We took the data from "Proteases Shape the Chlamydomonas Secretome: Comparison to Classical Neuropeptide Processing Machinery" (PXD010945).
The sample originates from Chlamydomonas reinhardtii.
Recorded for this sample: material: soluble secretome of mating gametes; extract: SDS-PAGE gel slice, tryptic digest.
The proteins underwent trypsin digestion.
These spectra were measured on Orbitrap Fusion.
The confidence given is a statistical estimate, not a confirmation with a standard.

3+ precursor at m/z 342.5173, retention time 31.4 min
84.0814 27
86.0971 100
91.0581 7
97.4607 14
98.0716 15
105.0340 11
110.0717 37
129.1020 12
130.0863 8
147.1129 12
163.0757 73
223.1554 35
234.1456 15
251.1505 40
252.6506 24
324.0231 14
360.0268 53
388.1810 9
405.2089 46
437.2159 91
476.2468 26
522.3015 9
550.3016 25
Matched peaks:
ion	m/z
y1	147.1129
y2	234.1456
y4	405.2089
y5	476.2468
b2	251.1505
b4	437.2159
b5	550.3016
y1-H2O	129.1020
y1-NH3	130.0863
y4-NH3	388.1810
a2	223.1554
a5	522.3015
imm(K-NH3)	84.0814
imm(L/I)	86.0971
imm(H)	110.0717
Suggested sequence: HIADLAGNSK (confidence 0.99)
Molecular formula: C43H72N14O15
Monoisotopic mass: 1024.5302 Da
Precursor error: -0.1 ppm
Observed mass: 1024.530 Da